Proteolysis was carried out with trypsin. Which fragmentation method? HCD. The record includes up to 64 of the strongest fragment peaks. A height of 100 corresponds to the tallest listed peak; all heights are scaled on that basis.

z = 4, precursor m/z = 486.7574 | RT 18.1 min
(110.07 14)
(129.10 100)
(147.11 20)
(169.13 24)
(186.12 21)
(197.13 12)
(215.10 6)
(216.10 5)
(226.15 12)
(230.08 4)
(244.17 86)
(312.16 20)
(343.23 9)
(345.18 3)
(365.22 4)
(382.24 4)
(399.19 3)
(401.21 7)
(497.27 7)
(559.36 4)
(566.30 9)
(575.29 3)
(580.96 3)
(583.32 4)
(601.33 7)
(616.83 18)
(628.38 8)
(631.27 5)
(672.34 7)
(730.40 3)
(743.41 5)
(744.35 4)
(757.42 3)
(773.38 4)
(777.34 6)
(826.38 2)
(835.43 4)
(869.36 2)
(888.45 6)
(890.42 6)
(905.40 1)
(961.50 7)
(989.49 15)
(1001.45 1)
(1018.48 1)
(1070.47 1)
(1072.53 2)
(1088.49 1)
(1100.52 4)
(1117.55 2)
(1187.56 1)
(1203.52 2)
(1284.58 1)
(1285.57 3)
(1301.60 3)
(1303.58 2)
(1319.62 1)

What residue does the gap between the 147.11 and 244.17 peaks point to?
Difference 97.06, in line with proline (P) (residue mass 97.05).

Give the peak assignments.
147.11 = y1 +K; 244.17 = y2 +P; 343.23 = y3 +V; 566.30 = y10(2+); 616.83 = y11(2+) +T; 186.12 = b2 +GK; 382.24 = b4 +PV; 497.27 = b5 +D; 129.10 = y1-H2O; 226.15 = y2-H2O; 672.34 = y12-NH3(2+); 773.38 = y14-NH3(2+); 365.22 = b4-NH3; 312.16 = int(PVD); 399.19 = int(PVDS)

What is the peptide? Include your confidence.
GKPVDSQTSRSESEIVPK
Conf.: 99%

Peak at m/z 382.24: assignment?
m/z 382.24: b4, the first 4 residues (GKPV), charge 1+.

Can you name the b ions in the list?
b2, b4 and b5.